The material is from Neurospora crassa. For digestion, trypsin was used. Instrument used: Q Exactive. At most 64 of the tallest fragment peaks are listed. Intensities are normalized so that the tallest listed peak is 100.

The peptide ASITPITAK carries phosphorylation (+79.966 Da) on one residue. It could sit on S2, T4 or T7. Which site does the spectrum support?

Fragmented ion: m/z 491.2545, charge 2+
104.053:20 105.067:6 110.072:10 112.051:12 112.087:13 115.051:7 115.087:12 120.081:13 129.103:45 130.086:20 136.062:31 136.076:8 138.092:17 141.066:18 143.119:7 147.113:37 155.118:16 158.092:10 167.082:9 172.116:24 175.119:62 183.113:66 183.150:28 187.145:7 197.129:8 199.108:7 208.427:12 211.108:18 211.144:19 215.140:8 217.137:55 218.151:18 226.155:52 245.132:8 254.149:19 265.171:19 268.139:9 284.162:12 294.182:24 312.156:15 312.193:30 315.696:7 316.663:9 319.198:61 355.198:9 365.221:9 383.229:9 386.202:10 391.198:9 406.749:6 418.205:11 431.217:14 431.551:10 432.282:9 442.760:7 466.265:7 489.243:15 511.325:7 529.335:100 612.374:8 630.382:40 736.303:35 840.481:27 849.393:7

Compatible with y6²⁺ at 315.696 and y6 at 630.382: S2. Not compatible: T4. It is S2, and not T7, that fits y3 at 319.198, y5 at 529.335 and y6 at 630.382. S2 is the site: AS[+79.9663]ITPITAK.

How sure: firm, 99%
What each peak is: 129.10 (y1-H2O), 130.09 (y1-NH3), 141.07 (b2-H3PO4), 147.11 (y1), 218.15 (y2), 254.15 (b3-H3PO4), 265.17 (y5²⁺), 294.18 (int. ITP-H2O), 312.19 (int. ITP), 315.70 (y6²⁺), 319.20 (y3), 355.20 (b4-H3PO4), 383.23 (int. PITA), 406.75 (y8-H3PO4²⁺), 432.28 (y4), 511.33 (y5-H2O), 529.34 (y5), 612.37 (y6-H2O), 630.38 (y6)